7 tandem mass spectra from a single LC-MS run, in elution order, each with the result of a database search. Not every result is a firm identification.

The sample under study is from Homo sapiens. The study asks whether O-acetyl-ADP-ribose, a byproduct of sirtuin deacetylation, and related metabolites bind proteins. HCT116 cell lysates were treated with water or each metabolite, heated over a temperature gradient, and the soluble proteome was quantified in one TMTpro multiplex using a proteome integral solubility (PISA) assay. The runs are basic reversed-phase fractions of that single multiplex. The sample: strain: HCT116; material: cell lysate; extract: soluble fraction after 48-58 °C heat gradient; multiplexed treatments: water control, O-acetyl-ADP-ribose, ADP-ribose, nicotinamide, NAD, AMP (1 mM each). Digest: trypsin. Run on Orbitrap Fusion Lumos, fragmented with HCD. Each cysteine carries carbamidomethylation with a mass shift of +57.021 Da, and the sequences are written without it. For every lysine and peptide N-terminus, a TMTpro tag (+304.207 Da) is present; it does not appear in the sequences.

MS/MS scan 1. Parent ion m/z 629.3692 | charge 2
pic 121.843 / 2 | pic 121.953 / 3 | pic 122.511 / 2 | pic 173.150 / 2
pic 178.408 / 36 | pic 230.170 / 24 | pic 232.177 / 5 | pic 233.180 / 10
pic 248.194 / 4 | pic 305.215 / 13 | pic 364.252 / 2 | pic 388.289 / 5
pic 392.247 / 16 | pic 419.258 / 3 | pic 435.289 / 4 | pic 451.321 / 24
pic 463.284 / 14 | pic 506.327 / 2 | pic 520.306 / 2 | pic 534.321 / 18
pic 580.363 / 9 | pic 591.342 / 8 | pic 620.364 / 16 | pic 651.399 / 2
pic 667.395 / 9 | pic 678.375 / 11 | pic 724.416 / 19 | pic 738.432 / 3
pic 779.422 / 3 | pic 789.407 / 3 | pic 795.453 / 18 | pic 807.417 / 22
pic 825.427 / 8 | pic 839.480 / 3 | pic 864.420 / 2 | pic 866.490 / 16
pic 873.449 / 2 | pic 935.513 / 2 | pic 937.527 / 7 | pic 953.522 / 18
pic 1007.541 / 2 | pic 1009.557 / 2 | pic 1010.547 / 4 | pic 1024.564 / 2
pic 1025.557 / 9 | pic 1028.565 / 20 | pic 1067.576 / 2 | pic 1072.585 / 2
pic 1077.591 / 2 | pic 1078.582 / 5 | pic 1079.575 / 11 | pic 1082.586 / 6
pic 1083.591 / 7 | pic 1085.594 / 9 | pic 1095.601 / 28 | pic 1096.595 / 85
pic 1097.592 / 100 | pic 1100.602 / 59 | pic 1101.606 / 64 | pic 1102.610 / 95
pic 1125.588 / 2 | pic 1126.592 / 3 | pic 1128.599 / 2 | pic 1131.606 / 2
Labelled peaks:
| m/z | ion |
|---|---|
| 451.321 | y1 +K |
| 580.363 | y2 +E |
| 667.395 | y3 +S |
| 724.416 | y4 +G |
| 795.453 | y5 +A |
| 866.490 | y6 +A |
| 392.247 | b1 +S |
| 463.284 | b2 +A |
| 534.321 | b3 +A |
| 591.342 | b4 +G |
| 678.375 | b5 +S |
| 807.417 | b6 +E |
| 789.407 | b6-18 |
| 364.252 | a1 |
| 435.289 | a2 |
| 506.327 | a3 |
| 779.422 | a6 |
| 620.364 | prec-18^2 |
| 305.215 | whole tag |
Sequence: SAAGSEK
Confidence in the match: high

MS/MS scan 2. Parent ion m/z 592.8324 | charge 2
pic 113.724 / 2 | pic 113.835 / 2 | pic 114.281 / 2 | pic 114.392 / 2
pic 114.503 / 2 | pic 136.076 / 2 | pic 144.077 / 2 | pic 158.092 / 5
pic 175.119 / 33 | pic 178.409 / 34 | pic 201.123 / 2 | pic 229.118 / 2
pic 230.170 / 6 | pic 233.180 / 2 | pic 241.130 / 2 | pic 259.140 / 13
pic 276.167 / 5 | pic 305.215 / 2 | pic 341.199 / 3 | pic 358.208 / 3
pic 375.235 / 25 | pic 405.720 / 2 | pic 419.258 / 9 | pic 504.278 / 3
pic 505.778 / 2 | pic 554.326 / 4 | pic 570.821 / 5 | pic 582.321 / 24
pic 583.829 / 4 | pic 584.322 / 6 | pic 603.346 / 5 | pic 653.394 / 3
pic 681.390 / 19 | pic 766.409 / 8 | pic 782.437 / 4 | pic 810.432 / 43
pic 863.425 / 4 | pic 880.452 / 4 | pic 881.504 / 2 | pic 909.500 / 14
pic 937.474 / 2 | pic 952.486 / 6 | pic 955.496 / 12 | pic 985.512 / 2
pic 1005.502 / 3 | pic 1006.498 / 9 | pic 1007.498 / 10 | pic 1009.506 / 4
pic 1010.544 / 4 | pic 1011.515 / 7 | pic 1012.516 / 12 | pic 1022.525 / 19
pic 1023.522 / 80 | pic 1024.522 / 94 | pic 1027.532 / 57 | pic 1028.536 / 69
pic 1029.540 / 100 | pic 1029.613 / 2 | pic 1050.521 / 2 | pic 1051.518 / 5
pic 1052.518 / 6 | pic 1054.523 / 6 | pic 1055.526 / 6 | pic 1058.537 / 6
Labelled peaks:
| m/z | ion |
|---|---|
| 175.119 | y1 +R |
| 276.167 | y2 +T |
| 375.235 | y3 +V |
| 504.278 | y4 +E |
| 603.346 | y5 +V |
| 766.409 | y6 +Y |
| 419.258 | b1 +N |
| 582.321 | b2 +Y |
| 681.390 | b3 +V |
| 810.432 | b4 +E |
| 909.500 | b5 +V |
| 1010.544 | b6 +T |
| 158.092 | y1-17 |
| 259.140 | y2-17 |
| 358.208 | y3-17 |
| 554.326 | a2 |
| 653.394 | a3 |
| 782.437 | a4 |
| 881.504 | a5 |
| 583.829 | prec-18^2 |
| 584.322 | prec-17^2 |
| 136.076 | imm Y |
| 305.215 | whole tag |
Sequence: NYVEVTR
Confidence in the match: high

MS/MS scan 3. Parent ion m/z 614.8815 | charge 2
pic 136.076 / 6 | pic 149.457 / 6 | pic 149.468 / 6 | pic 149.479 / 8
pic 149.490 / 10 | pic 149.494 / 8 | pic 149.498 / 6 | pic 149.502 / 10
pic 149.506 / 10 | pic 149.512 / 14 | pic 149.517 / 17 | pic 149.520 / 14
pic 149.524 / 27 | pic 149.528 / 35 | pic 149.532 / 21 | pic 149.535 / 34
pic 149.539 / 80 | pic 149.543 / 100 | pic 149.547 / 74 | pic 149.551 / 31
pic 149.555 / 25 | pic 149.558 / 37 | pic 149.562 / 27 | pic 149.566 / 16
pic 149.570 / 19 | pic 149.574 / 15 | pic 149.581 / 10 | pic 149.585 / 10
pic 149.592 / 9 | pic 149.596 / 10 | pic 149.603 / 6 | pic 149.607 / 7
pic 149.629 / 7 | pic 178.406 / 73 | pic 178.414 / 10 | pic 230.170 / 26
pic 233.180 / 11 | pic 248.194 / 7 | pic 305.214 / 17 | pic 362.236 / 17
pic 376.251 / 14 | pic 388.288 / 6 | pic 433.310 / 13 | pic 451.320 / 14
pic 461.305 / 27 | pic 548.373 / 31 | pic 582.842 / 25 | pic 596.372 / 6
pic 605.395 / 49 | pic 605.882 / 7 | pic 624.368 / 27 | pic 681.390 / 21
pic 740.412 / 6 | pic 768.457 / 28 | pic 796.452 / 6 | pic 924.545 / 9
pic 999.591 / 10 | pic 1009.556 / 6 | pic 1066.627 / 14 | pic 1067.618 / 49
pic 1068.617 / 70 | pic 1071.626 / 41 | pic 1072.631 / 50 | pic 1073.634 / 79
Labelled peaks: no ion series assigned
Sequence: none found

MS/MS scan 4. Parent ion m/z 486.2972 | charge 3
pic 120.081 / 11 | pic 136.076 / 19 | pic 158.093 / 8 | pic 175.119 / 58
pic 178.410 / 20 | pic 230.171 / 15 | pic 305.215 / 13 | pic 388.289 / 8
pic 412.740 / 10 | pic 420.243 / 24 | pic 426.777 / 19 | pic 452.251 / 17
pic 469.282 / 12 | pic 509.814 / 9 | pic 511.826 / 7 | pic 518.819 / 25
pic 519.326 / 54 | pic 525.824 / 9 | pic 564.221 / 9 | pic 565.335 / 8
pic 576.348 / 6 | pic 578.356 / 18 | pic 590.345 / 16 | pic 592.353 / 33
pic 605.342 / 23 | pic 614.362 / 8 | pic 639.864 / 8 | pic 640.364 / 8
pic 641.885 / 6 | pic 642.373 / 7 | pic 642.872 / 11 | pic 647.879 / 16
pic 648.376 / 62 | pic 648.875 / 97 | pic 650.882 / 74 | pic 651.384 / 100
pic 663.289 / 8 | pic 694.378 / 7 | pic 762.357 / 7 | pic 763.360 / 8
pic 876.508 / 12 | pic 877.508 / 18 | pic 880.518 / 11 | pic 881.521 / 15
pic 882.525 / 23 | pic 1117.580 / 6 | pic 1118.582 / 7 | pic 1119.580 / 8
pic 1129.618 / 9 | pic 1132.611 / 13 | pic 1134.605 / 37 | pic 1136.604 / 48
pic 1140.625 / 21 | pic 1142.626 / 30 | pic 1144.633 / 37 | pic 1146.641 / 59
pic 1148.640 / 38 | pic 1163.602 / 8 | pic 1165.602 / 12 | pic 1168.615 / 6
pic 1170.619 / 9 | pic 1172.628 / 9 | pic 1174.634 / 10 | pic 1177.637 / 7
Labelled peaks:
| m/z | ion |
|---|---|
| 175.119 | y1 +R |
| 605.342 | y5 |
| 519.326 | y6^2 +K |
| 420.243 | b1 +D |
| 426.777 | b2^2 +K |
| 518.819 | b4^2 +PS |
| 592.353 | b5^2 +F |
| 641.885 | b6^2 +V |
| 158.093 | y1-17 |
| 509.814 | b4-18^2 |
| 120.081 | imm F |
| 305.215 | whole tag |
Sequence: DKPSFVR
Confidence in the match: fairly high

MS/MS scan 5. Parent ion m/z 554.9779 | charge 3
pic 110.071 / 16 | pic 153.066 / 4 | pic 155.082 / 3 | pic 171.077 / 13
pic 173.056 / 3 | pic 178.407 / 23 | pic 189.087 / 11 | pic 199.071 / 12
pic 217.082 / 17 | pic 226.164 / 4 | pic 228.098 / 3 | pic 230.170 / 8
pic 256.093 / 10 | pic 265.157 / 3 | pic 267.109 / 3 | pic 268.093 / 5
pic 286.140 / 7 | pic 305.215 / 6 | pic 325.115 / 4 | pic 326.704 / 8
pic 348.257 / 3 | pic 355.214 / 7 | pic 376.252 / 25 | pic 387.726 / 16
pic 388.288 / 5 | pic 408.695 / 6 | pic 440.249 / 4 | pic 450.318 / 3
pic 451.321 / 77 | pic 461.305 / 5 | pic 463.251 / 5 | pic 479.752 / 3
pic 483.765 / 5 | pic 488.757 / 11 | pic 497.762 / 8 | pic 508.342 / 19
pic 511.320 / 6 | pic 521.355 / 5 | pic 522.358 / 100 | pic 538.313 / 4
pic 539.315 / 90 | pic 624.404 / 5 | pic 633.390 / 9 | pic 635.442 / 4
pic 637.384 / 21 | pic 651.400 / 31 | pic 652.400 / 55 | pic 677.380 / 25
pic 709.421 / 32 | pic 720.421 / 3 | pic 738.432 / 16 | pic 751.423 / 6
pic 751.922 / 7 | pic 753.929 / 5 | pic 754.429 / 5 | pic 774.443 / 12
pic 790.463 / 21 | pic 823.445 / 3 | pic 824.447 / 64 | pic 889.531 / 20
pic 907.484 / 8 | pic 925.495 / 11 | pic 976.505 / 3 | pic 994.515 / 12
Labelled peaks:
| m/z | ion |
|---|---|
| 451.321 | y1 +K |
| 226.164 | y1^2 |
| 522.358 | y2 +A |
| 651.400 | y3 +E |
| 738.432 | y4 +S |
| 376.252 | b1 +A |
| 539.315 | b2 +Y |
| 652.400 | b3 +L |
| 709.421 | b4 +G |
| 824.447 | b5 +D |
| 925.495 | b6 +T |
| 633.390 | y3-18 |
| 720.421 | y4-18 |
| 907.484 | b6-18 |
| 994.515 | b7-18 |
| 348.257 | a1 |
| 511.320 | a2 |
| 624.404 | a3 |
| 171.077 | int TS-18 |
| 173.056 | int GD |
| 189.087 | int TS |
| 199.071 | int DT-18 |
| 217.082 | int DT |
| 286.140 | int LGD |
| 305.215 | whole tag |
Sequence: AYLGDTSEAK
Confidence in the match: high

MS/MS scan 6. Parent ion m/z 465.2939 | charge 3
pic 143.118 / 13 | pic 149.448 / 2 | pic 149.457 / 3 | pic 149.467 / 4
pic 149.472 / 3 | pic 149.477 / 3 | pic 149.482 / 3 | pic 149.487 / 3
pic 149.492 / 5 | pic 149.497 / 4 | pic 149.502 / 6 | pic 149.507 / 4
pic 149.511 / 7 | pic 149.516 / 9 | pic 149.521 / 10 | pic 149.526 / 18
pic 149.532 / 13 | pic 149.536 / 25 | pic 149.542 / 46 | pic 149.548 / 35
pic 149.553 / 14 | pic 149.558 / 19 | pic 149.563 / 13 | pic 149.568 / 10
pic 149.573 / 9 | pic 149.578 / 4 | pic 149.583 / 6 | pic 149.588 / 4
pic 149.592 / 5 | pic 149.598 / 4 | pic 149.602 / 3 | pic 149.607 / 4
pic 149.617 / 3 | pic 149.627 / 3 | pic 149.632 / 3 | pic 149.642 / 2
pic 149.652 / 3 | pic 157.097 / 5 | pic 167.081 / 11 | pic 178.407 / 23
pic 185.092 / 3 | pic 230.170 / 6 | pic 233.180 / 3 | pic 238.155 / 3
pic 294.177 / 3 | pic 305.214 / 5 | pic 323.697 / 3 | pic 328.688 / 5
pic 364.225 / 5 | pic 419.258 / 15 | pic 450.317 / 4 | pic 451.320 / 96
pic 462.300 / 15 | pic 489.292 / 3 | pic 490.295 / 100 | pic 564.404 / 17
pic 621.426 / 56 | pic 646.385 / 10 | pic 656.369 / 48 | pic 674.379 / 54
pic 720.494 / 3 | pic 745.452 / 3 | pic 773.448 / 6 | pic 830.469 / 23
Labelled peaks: no ion series assigned
Sequence: no reliable match

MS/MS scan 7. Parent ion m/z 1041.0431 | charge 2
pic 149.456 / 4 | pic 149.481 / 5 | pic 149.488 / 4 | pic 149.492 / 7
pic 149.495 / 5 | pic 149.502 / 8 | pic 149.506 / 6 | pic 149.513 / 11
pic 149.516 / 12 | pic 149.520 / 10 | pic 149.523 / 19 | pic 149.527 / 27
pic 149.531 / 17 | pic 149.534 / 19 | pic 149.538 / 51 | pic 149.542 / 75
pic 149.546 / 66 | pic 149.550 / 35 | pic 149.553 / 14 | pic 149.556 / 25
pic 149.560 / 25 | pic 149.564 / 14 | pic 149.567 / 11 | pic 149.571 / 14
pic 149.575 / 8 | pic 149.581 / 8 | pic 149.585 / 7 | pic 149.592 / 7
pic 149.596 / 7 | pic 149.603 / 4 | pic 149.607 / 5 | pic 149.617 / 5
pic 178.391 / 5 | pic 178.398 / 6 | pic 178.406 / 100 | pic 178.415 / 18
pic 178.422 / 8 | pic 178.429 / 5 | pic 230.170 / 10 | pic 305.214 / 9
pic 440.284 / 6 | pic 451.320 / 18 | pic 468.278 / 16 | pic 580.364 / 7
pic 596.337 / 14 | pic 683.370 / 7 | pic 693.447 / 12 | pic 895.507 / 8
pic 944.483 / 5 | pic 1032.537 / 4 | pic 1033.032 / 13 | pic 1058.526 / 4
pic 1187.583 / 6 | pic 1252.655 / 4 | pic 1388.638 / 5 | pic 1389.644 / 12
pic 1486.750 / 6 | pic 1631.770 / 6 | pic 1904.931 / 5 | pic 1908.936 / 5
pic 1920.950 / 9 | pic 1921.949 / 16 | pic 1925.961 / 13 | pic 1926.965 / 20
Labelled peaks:
| m/z | ion |
|---|---|
| 451.320 | y1 +K |
| 580.364 | y2 +E |
| 693.447 | y3 +L |
| 895.507 | y5 +SD |
| 468.278 | b1 +Y |
| 596.337 | b2 +Q |
| 683.370 | b3 +S |
| 944.483 | b5 +FN |
| 1058.526 | b6 +N |
| 1388.638 | b9 +QSD |
| 440.284 | a1 |
| 1032.537 | prec-17^2 |
| 305.214 | whole tag |
Sequence: YQSFNNQSDLEK
Confidence in the match: fairly high